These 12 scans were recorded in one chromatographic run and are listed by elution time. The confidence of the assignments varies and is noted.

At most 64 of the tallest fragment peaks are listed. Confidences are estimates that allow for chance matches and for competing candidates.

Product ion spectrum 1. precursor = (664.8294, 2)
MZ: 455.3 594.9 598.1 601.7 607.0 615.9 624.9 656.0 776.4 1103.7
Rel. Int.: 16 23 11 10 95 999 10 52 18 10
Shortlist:
1. (tmt)-RS(ph)PTGSTASR - possible
Observed mass: 1327.644 Da
Explained peaks: b2-H3PO4 455.3, parent-H3PO4++ 615.9, parent-H2O++ 656.0

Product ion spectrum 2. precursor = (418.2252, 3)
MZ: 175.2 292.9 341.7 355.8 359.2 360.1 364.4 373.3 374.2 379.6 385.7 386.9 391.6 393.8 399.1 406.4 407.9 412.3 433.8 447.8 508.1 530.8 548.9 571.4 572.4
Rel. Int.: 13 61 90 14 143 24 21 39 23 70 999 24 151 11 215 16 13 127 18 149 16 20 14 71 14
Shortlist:
1. (tmt)-ERVS(ph)LPSR - likely
2. (tmt)-ERVSLPS(ph)R - unlikely
The peaks do not settle the modification site.
Observed mass: 1251.654 Da
Explained peaks for the first candidate: y3 or b1 359.2, parent-H3PO4+++ 385.7, b4++ 391.6, b5-H3PO4++ or y7-H3PO4++ 399.1, parent-H2O+++ 412.3, y7++ or b5++ 447.8, b7-H2O++ 530.8

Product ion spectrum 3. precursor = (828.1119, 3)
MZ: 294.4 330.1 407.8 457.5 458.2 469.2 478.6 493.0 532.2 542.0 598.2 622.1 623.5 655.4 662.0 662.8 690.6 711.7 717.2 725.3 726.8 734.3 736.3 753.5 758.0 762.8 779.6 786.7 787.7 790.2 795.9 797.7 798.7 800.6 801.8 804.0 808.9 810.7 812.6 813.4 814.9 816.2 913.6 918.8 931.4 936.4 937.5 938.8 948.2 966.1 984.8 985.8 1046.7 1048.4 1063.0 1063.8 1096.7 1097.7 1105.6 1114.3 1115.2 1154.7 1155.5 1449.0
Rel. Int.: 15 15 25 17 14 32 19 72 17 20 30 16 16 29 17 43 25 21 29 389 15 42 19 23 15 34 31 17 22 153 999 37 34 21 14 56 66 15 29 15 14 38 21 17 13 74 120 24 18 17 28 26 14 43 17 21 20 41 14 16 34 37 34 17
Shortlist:
1. (tmt)-K(tmt)VQVAPLQGS(ph)PPLSHDDR - probable
Elemental formula: C100[13C]8H179N28[15N]2O34P
Mass error: -0.3 ppm
Observed mass: 2481.314 Da
Order not shown by the fragments: K1-Q3, P6-L7, Q8-G9, P11-D17
Explained peaks: b3++ 407.8, b5++ 493.0, b7++ 598.2, b9++ 690.6, b10-H3PO4++ or y6-NH3 725.3, parent-H3PO4+++ 795.9, b4 913.6, y8 936.4, b5 984.8, b16-H3PO4++ 1048.4, b6-H2O 1063.8, b17++ 1154.7, b10-H3PO4 1449.0

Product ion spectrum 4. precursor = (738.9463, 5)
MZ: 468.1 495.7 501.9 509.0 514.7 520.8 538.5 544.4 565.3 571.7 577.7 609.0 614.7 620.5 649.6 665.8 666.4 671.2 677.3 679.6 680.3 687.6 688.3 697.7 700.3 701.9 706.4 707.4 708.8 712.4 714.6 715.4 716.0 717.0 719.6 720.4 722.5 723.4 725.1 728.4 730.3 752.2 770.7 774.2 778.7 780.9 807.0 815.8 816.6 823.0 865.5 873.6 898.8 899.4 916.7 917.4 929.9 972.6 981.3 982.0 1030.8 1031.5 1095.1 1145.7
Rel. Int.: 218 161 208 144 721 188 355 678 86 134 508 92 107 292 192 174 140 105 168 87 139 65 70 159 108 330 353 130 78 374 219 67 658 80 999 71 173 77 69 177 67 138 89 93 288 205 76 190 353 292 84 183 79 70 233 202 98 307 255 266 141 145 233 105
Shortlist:
1. (tmt)-K(tmt)AEGATLSNATGAVESTSQAGDRGS(ph)VSS(ph)YDR - unlikely
2. (tmt)-K(tmt)AEGATLSNATGAVESTSQAGDRGS(ph)VSSY(ph)DR - unlikely
3. (tmt)-K(tmt)AEGATLSNATGAVESTSQAGDRGS(ph)VS(ph)SYDR - unlikely
4. (tmt)-K(tmt)AEGATLSNATGAVESTSQAGDRGSVS(ph)S(ph)YDR - unlikely
The peaks do not settle the modification site.
Observed mass: 3689.695 Da
Explained peaks for the first candidate: b6++ 509.0, y12++ 715.4, parent-H3PO4^5 719.6, b11++ 752.2, y14++ 823.0, b14++ 865.5, y15++ 873.6, y16++ 916.7, y17++ 981.3, y18++ 1030.8, y20++ 1095.1, y21++ 1145.7

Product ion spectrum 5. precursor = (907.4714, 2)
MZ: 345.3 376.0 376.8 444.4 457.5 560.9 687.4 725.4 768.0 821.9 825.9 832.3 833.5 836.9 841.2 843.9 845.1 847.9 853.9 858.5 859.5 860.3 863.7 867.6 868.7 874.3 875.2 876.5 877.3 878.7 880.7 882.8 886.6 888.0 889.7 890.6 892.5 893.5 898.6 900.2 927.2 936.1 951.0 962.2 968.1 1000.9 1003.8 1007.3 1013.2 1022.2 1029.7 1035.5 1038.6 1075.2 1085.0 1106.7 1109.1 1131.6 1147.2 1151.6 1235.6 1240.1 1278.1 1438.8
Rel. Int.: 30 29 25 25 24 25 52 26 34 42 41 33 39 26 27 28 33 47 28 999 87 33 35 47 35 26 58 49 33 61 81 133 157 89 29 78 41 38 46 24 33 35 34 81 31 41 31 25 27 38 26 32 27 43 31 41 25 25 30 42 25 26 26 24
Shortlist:
1. (tmt)-DVAGDAS(ph)ESALLK(tmt) - possible
2. (tmt)-DVAGDASES(ph)ALLK(tmt) - unlikely
The peaks do not settle the modification site.
Observed mass: 1812.928 Da
Explained peaks for the first candidate: b1 345.3, b2 444.4, b5 687.4, parent-H3PO4++ 858.5, y6 889.7, y8-H3PO4 1029.7, y7-H2O 1038.6, b12 1438.8

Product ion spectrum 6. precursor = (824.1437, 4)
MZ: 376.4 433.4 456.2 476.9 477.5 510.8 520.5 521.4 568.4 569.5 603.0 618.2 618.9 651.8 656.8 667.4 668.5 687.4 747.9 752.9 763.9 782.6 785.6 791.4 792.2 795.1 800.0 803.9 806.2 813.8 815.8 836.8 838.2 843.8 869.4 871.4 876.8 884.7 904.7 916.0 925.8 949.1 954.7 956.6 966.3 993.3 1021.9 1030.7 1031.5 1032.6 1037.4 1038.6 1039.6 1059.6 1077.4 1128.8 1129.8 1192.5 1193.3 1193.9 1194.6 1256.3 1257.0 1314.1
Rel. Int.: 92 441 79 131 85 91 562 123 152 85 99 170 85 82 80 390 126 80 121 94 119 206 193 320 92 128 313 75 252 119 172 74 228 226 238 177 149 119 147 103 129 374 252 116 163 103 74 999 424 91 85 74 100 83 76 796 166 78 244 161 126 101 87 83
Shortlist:
1. (tmt)-TEGDS(ph)PAAALSPQMHQEPVQQDFSGK(tmt) - likely
2. (tmt)-TEGDSPAAALS(ph)PQMHQEPVQQDFSGK(tmt) - unlikely
The peaks do not settle the modification site.
Observed mass: 3292.546 Da
Explained peaks for the first candidate: y1 376.4, y2 433.4, y6++ 456.2, y3 520.5, y3 isotope 521.4, y9++ 618.2, y4 667.4, y4 isotope 668.5, y5 782.6, parent-H3PO4++++ 800.0, b7-H3PO4 869.4, b16++ 966.3, y15++ 993.3, b17++ 1030.7, b19++ or y18++ 1128.8, b20++ 1192.5, b21++ 1257.0, b22++ 1314.1

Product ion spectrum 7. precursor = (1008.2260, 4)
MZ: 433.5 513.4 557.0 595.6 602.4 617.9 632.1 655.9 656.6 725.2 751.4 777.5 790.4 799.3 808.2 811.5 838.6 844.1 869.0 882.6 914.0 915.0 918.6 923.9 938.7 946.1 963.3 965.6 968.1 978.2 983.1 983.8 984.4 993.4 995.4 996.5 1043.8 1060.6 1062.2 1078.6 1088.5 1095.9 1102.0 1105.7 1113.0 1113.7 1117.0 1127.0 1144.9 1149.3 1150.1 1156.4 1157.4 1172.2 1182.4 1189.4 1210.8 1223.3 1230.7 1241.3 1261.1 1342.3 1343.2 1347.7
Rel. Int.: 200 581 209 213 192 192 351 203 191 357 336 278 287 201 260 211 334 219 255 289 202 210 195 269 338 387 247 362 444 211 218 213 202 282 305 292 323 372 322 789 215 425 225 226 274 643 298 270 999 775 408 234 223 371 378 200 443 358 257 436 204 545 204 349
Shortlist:
1. (tmt)-DPAPPS(ph)PTSTSPAVQPGEEAQGDDLSPDSLSEQGK(tmt) - possible
2. (tmt)-DPAPPSPTSTS(ph)PAVQPGEEAQGDDLSPDSLSEQGK(tmt) - unlikely
3. (tmt)-DPAPPSPTS(ph)TSPAVQPGEEAQGDDLSPDSLSEQGK(tmt) - unlikely
The peaks do not settle the modification site.
Observed mass: 4028.875 Da
Explained peaks for the first candidate: y2 433.5, b3 513.4, y9++ 595.6, y5 777.5, y16++ 938.7, parent-H3PO4++++ 983.8, y19++ 1095.9, b20++ 1113.7, y20++ 1144.9, y9 1189.4, y24++ 1342.3, b11 1347.7

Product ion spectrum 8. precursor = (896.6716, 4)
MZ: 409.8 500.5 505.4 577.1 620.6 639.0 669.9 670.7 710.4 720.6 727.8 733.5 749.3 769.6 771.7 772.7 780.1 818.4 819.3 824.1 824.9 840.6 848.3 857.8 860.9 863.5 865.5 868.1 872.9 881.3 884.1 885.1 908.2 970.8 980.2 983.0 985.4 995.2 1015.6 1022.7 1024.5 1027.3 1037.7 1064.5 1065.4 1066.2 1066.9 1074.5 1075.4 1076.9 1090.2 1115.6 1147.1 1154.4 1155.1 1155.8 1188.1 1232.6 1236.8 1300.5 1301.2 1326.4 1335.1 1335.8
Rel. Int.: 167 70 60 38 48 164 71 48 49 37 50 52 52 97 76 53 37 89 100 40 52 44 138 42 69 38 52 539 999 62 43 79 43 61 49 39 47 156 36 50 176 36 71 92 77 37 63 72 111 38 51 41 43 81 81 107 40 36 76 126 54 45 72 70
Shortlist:
1. (tmt)-TLEVVS(ph)PSQSVTGSAGHTPYYQS(ph)PTDEK(tmt) - likely
2. (tmt)-TLEVVSPS(ph)QSVTGSAGHTPYYQS(ph)PTDEK(tmt) - unlikely
The peaks do not settle the modification site.
Observed mass: 3582.657 Da
Explained peaks for the first candidate: y5++ 409.8, y2 505.4, y8++ 639.0, b5 771.7, y5 818.4, y11++ 819.3, b6-H3PO4 840.6, b15-H2O++ 868.1, y6 985.4, y15++ 995.2, y17++ 1074.5, y18-H3PO4++ 1075.4, b20++ 1154.4, b9-H2O 1232.6, b22++ 1300.5

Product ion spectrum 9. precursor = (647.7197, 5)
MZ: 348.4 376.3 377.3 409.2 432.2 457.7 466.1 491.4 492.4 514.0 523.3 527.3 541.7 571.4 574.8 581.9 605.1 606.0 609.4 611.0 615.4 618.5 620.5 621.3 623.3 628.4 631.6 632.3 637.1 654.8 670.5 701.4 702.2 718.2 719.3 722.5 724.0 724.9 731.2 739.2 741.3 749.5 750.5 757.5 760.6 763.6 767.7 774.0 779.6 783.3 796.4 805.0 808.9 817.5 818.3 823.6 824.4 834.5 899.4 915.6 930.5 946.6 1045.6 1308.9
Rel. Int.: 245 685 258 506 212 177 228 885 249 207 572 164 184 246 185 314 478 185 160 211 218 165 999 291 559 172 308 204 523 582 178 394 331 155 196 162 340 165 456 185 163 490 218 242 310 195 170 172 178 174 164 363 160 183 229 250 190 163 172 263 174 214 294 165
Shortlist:
1. (tmt)-TEATQGLDYVPSAGTIS(ph)PTSSLEEDK(tmt) - possible
2. (tmt)-TEATQGLDYVPSAGTISPTS(ph)SLEEDK(tmt) - unlikely
3. (tmt)-TEATQGLDYVPSAGTISPTSS(ph)LEEDK(tmt) - unlikely
4. (tmt)-TEATQGLDYVPSAGTISPT(ph)SSLEEDK(tmt) - unlikely
The peaks do not settle the modification site.
Observed mass: 3233.562 Da
Explained peaks for the first candidate: y1 376.3, y2 491.4, y2 isotope 492.4, y3 620.5, y3 isotope 621.3, parent-H3PO4^5 628.4, b4 632.3, y10++ 701.4, y4 749.5, y4 isotope 750.5, b5 760.6, b6 817.5, y14-H3PO4++ 823.6, b7 930.5, b8 1045.6

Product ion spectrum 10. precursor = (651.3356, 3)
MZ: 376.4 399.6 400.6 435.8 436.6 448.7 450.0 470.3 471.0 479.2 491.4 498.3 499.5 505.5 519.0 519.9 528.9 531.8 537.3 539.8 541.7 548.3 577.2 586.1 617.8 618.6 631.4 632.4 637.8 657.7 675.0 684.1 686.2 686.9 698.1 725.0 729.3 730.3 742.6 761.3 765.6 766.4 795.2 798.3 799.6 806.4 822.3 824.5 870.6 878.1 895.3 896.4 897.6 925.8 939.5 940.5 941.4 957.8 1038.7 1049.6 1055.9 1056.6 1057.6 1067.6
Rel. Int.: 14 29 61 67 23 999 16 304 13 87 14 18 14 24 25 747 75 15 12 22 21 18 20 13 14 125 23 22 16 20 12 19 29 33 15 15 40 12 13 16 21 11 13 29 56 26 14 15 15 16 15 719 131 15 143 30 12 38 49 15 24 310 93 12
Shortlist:
1. (tmt)-DLDLLASVPSPSSVS(ph)R - possible
2. (tmt)-DLDLLASVPSPSS(ph)VSR - unlikely
3. (tmt)-DLDLLASVPS(ph)PSSVSR - unlikely
The peaks do not settle the modification site.
Observed mass: 1950.985 Da
Explained peaks for the first candidate: y8++ 448.7, b7++ 479.2, b8-H2O++ 519.9, parent-H3PO4+++ 618.6, y8-H3PO4 798.3, y8 896.4, y8 isotope 897.6, b7-H2O 939.5, b7-H2O isotope 940.5, b7 957.8, b8-H2O 1038.7, b8 1056.6, b8 isotope 1057.6

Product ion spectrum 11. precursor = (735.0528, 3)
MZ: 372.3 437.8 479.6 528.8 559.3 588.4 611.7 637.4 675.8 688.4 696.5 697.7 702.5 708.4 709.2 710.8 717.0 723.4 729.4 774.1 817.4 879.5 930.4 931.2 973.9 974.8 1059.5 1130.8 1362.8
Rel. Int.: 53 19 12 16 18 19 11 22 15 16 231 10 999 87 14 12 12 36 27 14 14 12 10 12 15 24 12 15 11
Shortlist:
1. (tmt)-S(ph)K(tmt)SMTAELEELASIR - possible
2. (tmt)-SK(tmt)S(ph)MTAELEELASIR - possible
The peaks do not settle the modification site.
Observed mass: 2202.137 Da
Explained peaks for the first candidate: b3-H3PO4++ 372.3, b7++ 637.4, parent-H3PO4+++ 702.5, parent-H2O+++ 729.4, y7 817.4, y9 1059.5

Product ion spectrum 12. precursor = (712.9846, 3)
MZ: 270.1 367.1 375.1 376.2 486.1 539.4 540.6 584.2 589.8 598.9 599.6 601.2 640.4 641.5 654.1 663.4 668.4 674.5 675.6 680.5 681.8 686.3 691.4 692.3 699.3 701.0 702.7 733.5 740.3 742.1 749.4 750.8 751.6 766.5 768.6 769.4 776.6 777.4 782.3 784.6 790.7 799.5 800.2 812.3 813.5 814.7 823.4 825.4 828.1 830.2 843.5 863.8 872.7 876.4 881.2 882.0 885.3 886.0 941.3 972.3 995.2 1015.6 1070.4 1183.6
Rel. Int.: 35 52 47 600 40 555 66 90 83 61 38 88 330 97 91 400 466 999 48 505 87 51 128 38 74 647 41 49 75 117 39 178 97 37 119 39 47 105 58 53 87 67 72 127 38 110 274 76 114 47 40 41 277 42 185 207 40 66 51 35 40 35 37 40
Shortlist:
1. (ac)-GS(ph)TDTDIEELENATYK(tmt) - possible
2. (ac)-GST(ph)DTDIEELENATYK(tmt) - unlikely
3. (ac)-GSTDT(ph)DIEELENATYK(tmt) - unlikely
The peaks do not settle the modification site.
Observed mass: 2135.932 Da
Explained peaks for the first candidate: y1 376.2, y2 539.4, y2 isotope 540.6, b5 584.2, y8-H2O++ 589.8, y8++ 598.9, b6-H3PO4 601.2, y3 640.4, y3 isotope 641.5, y9++ 663.4, parent-H3PO4+++ 680.5, b6 699.3, b13-H2O++ 740.3, b13++ 749.4, b14-H3PO4++ 750.8, y11-H2O++ 768.6, y11++ 777.4, b7 812.3, b7 isotope 813.5, y5 825.4, y12++ 828.1, b15++ 881.2, b8 941.3, b9 1070.4, b10 1183.6

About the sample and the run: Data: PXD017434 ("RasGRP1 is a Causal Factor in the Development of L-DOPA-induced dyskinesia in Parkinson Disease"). The sample originates from Mus musculus. Digestion: trypsin. Instrument = Orbitrap Fusion; fragmentation = CID. Low-resolution MS/MS; allow 0.5 m/z on fragment masses.